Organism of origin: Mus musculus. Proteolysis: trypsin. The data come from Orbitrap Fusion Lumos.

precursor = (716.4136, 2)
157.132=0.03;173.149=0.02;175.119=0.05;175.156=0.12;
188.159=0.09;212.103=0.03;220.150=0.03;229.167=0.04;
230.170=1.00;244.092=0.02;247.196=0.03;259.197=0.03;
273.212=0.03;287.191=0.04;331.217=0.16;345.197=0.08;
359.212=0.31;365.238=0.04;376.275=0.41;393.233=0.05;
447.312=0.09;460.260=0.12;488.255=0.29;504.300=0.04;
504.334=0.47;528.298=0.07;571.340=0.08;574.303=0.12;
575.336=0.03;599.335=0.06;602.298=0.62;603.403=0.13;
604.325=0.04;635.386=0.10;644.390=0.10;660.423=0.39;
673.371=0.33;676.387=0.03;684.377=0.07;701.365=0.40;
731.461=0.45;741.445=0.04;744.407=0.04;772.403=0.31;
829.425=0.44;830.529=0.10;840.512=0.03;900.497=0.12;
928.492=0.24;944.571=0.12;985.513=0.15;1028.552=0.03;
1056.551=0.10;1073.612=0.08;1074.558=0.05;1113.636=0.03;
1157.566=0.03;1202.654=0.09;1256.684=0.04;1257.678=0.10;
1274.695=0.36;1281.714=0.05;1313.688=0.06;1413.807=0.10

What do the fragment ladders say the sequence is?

For precursor m/z 716.4136 and charge 2+: neutral mass 1430.813 Da.

Start at 19.018 (water plus a proton) and follow the y series from the C-terminus:
y1 376.275: +357.257 = K(+229.16)
y2 447.312: +71.037 = A
y3 504.334: +57.022 = G
y4 603.403: +99.069 = V
y5 660.423: +57.020 = G
y6 731.461: +71.038 = A
y7 830.529: +99.068 = V
y8 944.571: +114.042 = N
y9 1073.612: +129.041 = E
The whole peptide (MH+) lies 358.21 above the last y ion, matching E with the terminal +229.16

b series | from N-terminus | start H+ (1.007):
b1 359.212: +358.205 = E with the terminal +229.16
b2 488.255: +129.043 = E
b3 602.298: +114.043 = N
b4 701.365: +99.067 = V
b5 772.403: +71.038 = A
b6 829.425: +57.022 = G
b7 928.492: +99.067 = V
b8 985.513: +57.021 = G
b9 1056.551: +71.038 = A
Remainder from the last b ion to MH+ minus water: 357.26 = K(+229.16)

The peptide assignment is (tmt)-EENVAGVGAK(tmt), for which the calculated mass is 1430.813 Da.

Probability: 99%
Ions assigned: {"y1+": 376.28, "y2+": 447.31, "y3+": 504.33, "y4+": 603.40, "y5+": 660.42, "y6+": 731.46, "y7+": 830.53, "y8+": 944.57, "y9+": 1073.61, "b1+": 359.21, "b2+": 488.26, "b3+": 602.30, "b4+": 701.37, "b5+": 772.40, "b6+": 829.43, "b7+": 928.49, "b8+": 985.51, "b9+": 1056.55, "a1+": 331.22, "a2+": 460.26, "a3+": 574.30, "a4+": 673.37, "a5+": 744.41, "a7+": 900.50, "a9+": 1028.55, "int. EN": 244.09, "whole tag": 230.17}